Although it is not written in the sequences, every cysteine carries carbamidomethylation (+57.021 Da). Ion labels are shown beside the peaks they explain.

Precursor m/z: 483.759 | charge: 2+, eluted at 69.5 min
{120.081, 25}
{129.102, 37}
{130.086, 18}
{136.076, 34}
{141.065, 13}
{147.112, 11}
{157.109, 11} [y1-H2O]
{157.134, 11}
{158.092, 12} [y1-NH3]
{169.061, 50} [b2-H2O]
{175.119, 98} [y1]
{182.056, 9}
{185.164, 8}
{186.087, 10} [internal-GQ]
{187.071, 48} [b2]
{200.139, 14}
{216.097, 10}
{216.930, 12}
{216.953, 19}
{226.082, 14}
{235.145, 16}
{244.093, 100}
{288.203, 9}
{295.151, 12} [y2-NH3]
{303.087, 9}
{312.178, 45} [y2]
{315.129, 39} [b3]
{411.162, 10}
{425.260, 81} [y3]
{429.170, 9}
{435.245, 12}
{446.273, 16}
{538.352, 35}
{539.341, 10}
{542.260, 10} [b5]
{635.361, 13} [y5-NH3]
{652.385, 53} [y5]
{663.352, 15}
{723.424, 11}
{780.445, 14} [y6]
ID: EGQLNIHR (0.65); else EGQNLIHR (0.30)
Neutral mass: 965.503 Da

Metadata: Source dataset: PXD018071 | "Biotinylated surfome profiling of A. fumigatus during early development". organism=Aspergillus fumigatus CEA10. Sample conditions: strain: CEA10; extract: SDS buffer extract. Cleavage enzyme: trypsin. MS/MS acquired on Q Exactive HF.